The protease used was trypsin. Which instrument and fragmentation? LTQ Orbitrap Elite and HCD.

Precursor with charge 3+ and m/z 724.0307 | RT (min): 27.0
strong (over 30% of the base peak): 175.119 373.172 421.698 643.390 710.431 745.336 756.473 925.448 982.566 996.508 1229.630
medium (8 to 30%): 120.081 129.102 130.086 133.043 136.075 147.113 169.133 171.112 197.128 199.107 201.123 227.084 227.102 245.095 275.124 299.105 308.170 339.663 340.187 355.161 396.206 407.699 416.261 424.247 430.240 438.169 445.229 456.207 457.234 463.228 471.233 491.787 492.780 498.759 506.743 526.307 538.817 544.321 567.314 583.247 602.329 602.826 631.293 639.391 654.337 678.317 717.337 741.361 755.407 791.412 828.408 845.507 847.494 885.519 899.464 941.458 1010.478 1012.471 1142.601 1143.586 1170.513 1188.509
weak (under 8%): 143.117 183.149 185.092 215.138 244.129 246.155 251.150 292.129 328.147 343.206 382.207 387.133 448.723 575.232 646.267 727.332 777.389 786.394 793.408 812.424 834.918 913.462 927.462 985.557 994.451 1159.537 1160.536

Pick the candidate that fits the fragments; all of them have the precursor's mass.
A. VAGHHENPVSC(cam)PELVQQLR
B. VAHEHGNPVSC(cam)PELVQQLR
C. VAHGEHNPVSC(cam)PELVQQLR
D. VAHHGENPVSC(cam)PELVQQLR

D fits best. Count the b and y ions that match: 19 for A, 19 for B, 19 for C and 21 for D.

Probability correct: 99%
What each peak is: y(1) at 175.119, y(3) at 416.261, y(4) at 544.321, y(5) at 643.390, y(6) at 756.473, y(7) at 885.519, y(8) at 982.566, y(8)²⁺ at 491.787, y(9) at 1142.601, y(10) at 1229.630, y(14)²⁺ at 834.918, b(2) at 171.112, b(3) at 308.170, b(4) at 445.229, b(6) at 631.293, b(7) at 745.336, b(7)²⁺ at 373.172, b(8)²⁺ at 421.698, b(9) at 941.458, b(9)²⁺ at 471.233, b(11) at 1188.509, b(7)-H2O at 727.332, b(10)-H2O at 1010.478, b(11)-H2O at 1170.513, a(2) at 143.117, a(7) at 717.337, a(9) at 913.462, internal PV-CO at 169.133, internal PV at 197.128, internal PE-CO at 199.107, internal PE at 227.102, internal HH at 275.124, internal PEL at 340.187, internal C(cam)PE at 387.133, internal HGEN at 438.169, internal PELVQ at 567.314, imm C(cam) at 133.043
Probable co-eluting peptide: SGVSDHWALDDHHALHLTR (3+), giving b(3) at 244.129, y(4) at 526.307, b(6) at 583.247, y(5) at 639.391, y(6) at 710.431